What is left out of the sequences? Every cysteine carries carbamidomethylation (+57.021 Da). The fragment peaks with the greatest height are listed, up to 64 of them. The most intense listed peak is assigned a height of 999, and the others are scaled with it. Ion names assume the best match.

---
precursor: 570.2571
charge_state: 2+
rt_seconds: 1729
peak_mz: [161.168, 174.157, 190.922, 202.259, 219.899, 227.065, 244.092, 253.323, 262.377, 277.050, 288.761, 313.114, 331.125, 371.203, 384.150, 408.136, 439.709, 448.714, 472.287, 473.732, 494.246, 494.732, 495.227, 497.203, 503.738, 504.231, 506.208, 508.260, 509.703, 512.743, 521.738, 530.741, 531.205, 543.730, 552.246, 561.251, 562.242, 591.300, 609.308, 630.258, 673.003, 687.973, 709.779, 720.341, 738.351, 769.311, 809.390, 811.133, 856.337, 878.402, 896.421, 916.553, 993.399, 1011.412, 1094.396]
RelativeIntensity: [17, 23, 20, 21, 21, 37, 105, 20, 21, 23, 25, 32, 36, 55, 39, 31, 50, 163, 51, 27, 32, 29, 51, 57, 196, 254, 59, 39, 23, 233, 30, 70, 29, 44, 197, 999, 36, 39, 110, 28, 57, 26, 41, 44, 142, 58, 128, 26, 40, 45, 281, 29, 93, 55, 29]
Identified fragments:
  371.203 y3 +SHK
  508.260 y4 +H
  609.308 y5 +T
  738.351 y6 +E
  809.390 y7 +A
  896.421 y8 +S
  448.714 y8^2
  512.743 y9^2 +Q
  244.092 b2 +DQ
  331.125 b3 +S
  531.205 b5 +AE
  769.311 b7 +TH
  856.337 b8 +S
  993.399 b9 +H
  497.203 b9^2
  591.300 y5-H2O
  720.341 y6-H2O
  878.402 y8-H2O
  439.709 y8-H2O^2
  503.738 y9-H2O^2
  504.231 y9-NH3^2
  227.065 b2-NH3
  313.114 b3-H2O
  384.150 b4-H2O
  561.251 precursor-H2O^2
Potential peptides:
1) DQSAETHSHK (0.99)
Modified residues: none
Elemental formula: C45H70N16O19
Calculated monoisotopic mass: 1138.5003 Da
Precursor error: -0.6 ppm
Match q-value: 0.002
Protein: Osteopontin (SPP1, P10451)
Order taken from the database: none

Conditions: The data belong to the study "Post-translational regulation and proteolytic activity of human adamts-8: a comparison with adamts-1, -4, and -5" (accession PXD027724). Organism of origin: Homo sapiens. Conditions of this sample: material: recombinant osteopontin in vitro digest; treatment: ADAMTS8 digestion. The protein sample was treated with trypsin for digestion. Acquisition: CID on Orbitrap Fusion Lumos.